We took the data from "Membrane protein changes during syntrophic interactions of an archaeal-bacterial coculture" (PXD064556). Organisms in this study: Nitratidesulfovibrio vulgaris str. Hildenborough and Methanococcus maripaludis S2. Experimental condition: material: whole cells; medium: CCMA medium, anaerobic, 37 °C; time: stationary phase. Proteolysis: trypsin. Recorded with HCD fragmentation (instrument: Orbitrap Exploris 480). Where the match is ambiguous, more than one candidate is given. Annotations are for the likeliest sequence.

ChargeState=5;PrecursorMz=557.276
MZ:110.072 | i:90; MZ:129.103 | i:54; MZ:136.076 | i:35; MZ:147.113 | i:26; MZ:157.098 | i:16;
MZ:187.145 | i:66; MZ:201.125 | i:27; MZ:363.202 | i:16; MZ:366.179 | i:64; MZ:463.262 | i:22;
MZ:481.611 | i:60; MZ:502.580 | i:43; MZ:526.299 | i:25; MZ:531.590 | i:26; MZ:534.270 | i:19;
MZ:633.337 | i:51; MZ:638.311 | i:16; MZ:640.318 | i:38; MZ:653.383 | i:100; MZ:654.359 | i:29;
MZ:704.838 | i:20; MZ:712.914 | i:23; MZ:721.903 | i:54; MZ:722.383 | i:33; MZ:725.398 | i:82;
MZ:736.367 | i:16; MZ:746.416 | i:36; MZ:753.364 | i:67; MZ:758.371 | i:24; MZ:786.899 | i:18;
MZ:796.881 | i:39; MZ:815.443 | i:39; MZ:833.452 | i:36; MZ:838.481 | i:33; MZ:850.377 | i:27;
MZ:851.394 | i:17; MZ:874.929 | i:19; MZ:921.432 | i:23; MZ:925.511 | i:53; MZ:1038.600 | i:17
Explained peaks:
638.311: y4
850.377: y6 +PD
640.318: y10^2+
704.838: y11^2+ +E
753.364: y12^2+ +P
502.580: y12^3+
796.881: y13^2+ +S
531.590: y13^3+
874.929: y15^2+ +GV
201.125: b2 +LS
758.371: b7
921.432: b8 +Y
110.072: imm(H)
136.076: imm(Y)
Peptide: LSKDQADYIGVSPEGPFKPDHYRY - 0.90
Formula: C127H184N32O39 | Explained intensity: 33% | From protein: Adenosylhomocysteinase (ahcY, Q72EH1) | Protein's organism: Nitratidesulfovibrio vulgaris | Precursor neutral mass: 2781.344 Da | Residues whose order the peaks leave open: L1-S2, K3-D7, G10-V11, G15-K18, P19-D20, H21-Y24
Probably mixed in: VEHPAVLSLAQHLEK (3+, m/z 557.65): y1 147.113, b3 366.179, y4 526.299, b5 534.270, b6 633.337, y5 654.359, y6 725.398, b8 833.452, y7 838.481, y8 925.511, y9 1038.600